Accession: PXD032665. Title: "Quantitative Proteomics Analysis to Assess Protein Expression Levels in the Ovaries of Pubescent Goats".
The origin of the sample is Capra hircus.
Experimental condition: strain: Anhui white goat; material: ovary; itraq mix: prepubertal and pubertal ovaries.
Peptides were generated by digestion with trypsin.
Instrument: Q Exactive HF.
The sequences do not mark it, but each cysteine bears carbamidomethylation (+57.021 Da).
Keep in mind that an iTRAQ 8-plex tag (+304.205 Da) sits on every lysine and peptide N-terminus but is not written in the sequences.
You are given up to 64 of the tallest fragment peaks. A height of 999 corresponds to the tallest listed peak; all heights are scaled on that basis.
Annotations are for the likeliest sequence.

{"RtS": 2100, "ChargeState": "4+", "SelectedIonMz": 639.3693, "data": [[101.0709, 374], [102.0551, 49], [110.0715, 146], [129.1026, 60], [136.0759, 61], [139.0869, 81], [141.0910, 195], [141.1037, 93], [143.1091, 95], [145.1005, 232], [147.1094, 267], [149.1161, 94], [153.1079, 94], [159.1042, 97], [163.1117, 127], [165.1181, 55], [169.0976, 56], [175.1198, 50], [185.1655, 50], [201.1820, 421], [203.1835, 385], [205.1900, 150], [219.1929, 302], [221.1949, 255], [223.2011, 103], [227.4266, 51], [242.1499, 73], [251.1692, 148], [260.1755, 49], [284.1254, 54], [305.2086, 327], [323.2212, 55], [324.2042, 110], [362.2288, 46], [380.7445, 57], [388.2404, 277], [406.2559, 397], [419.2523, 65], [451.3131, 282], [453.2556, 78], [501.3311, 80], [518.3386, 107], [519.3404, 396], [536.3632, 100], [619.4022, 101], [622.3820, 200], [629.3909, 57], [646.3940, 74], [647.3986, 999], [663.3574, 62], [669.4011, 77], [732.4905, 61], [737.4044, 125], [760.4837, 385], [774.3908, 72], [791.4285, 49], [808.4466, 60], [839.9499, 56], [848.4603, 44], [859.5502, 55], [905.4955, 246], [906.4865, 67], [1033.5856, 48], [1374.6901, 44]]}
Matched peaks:
647.3986 → b3
406.2559 → b1
519.3404 → b2
760.4837 → b4
101.0709 → imm(Q)
305.2086 → cleaved tag
451.3131 → y1
905.4955 → y6
622.3820 → y3
737.4044 → y4
619.4022 → a3
501.3311 → b2-18
453.2556 → y6(2+)
669.4011 → y7(2+)
663.3574 → DDK internal
732.4905 → a4
808.4466 → y5
629.3909 → b3-18
839.9499 → y10-17(2+)
859.5502 → b5
284.1254 → PAD internal
791.4285 → y5-17
848.4603 → y10(2+)
Peptide: TLQLVQDDKPADGNK (prob. 99%)
Mods: only the fixed ones; Elemental formula: C90[13C]21H188N29[15N]3O35; Calculated monoisotopic mass: 2553.4530 Da; Error: -1.9 ppm; Intensity explained: 48%; Bond coverage: 11 of 14; From protein: E74 like ETS transcription factor 2 (ELF2, A0A452F4X3); Location: 551-565; Measured neutral mass: 2553.448 Da